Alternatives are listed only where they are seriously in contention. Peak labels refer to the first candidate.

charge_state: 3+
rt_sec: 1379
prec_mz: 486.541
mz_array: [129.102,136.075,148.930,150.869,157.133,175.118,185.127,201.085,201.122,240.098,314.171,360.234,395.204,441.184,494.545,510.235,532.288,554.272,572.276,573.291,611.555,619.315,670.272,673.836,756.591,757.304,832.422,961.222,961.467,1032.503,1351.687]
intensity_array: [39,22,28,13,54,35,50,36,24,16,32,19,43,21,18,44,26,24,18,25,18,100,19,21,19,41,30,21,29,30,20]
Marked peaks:
175.118,y1 +R
395.204,y3 +YG
510.235,y4 +D
670.272,y5 +C[+57.0215]
757.304,y6 +S
572.276,b5
441.184,b4-18
554.272,b5-18
136.075,imm Y
Best candidate: HGYTIESC[+57.0215]DYGR - near certain
Cleavages seen: 6 of 11; Taxon: Saccharomyces cerevisiae; Order taken from the database: H1-I5, Y10-G11

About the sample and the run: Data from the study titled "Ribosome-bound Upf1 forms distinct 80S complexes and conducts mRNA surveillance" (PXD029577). This one is from Saccharomyces cerevisiae. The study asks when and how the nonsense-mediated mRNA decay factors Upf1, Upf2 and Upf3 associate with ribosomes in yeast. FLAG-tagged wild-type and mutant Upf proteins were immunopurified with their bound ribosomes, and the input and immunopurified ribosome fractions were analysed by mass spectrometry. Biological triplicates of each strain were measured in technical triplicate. Experimental condition: method: Orbitrap Fusion Lumos, C-terminal FLAG tag dataset. The proteins underwent trypsin digestion.